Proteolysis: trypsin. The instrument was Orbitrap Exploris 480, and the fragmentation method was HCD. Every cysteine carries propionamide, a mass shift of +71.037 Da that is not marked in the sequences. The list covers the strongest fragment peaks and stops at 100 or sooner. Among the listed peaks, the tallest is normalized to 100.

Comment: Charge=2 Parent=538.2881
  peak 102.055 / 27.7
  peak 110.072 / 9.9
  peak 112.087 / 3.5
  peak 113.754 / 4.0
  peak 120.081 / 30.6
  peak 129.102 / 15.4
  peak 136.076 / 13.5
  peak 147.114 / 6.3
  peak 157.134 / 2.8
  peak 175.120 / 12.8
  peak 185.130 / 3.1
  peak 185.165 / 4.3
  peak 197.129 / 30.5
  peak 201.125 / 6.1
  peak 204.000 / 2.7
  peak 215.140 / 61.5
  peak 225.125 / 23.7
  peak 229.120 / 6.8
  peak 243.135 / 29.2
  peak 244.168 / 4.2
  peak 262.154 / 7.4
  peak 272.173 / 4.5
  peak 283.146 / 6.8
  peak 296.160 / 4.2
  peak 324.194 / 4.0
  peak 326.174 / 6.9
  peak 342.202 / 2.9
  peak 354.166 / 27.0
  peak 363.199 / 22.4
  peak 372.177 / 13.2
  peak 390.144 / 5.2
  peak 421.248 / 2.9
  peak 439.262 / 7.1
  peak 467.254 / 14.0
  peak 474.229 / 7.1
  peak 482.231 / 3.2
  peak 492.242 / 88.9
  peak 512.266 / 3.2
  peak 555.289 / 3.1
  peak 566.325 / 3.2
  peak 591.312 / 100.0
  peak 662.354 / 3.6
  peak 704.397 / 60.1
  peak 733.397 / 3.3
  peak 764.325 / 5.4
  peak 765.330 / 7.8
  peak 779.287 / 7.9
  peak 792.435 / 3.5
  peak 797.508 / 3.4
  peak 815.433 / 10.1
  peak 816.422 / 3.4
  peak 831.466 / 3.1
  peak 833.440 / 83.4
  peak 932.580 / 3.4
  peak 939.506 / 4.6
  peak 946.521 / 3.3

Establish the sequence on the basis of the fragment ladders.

The precursor, m/z 538.2881 with charge state 2+, has neutral mass 1074.562 Da.

Reading the y ions from the C-terminus, with water plus a proton (19.018) as the start:
y1 175.120: +156.102 = R
y2 262.154: +87.034 = S
y3 363.199: +101.045 = T
y4 492.242: +129.043 = E
y5 591.312: +99.070 = V
y6 704.397: +113.085 = L/I
y7 833.440: +129.043 = E
y8 946.521: +113.081 = L/I
What is left from the last y ion to MH+: 129.05 = E

b-ion series, N-terminus onward, starting at 1.007 (a proton):
b2 243.135: +242.128 = a gap that could be E + L/I, or K + N
b3 372.177: +129.042 = E

Record: peptide ELELVETSR, matched; mass 1074.556 Da, calculated. Telling L from I takes more than these masses.

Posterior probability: 0.99
Fragment assignments:
mz,ion
175.120,y1+ +R
262.154,y2+ +S
363.199,y3+ +T
492.242,y4+ +E
591.312,y5+ +V
296.160,y5++
704.397,y6+ +L
833.440,y7+ +E
946.521,y8+ +L
243.135,b2+ +EL
372.177,b3+ +E
474.229,y4-H2O+
815.433,y7-H2O+
816.422,y7-NH3+
225.125,b2-H2O+
354.166,b3-H2O+
467.254,b4-H2O+
566.325,b5-H2O+
102.055,a1+
215.140,a2+
201.125,internal-VE-CO
229.120,internal-VE
324.194,internal-ELV-H2O
342.202,internal-ELV
112.087,R-NH3 immonium